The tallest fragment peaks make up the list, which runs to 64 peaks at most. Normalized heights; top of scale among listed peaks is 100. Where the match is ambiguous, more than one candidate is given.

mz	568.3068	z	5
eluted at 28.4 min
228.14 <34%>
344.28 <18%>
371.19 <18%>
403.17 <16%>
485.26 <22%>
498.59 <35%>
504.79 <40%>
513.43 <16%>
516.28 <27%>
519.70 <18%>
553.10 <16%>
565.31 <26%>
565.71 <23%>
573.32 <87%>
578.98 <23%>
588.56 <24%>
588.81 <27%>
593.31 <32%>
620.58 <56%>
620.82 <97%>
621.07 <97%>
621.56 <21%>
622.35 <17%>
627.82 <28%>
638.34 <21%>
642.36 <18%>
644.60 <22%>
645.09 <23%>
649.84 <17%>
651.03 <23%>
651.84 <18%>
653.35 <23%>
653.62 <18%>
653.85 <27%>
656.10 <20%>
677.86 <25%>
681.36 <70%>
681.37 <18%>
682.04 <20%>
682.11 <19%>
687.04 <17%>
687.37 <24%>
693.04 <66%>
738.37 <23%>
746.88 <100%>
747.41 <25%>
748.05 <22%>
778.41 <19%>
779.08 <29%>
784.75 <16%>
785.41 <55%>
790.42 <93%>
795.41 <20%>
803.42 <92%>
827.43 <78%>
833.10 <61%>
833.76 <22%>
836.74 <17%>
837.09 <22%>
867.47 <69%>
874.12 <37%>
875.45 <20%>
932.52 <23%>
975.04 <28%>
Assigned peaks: 228.14 is b2 | 371.19 is int LQE | 504.79 is y8^2 | 573.32 is y9^2 | 681.36 is y11^2 | 693.04 is y17^3 | 738.37 is y12-17^2 | 746.88 is y12^2 | 790.42 is b20^3 | 803.42 is y13^2 | 833.10 is y20^3 | 867.47 is y14^2 | 975.04 is y16^2
Plausible peptides: {"LNLQEYQSKKLMSEHGVRVQRFF": "99%"}
Elemental formula: C127H201N37O35S
Theoretical neutral mass: 2836.4807 Da
Precursor mass error: +6.0 ppm
Explained intensity: 36%
Bonds covered: 11 of 22
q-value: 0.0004
Measured neutral mass: 2836.498 Da
Residues whose order the peaks leave open: L1-N2, Q4-Y6, S8-K9, S13-E14, G16-Q20, R21-F23

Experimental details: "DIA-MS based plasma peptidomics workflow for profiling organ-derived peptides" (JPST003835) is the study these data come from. Taxonomy: Mus musculus. The peptides under study were measured in the absence of a protease digestion step. Recorded on timsTOF HT.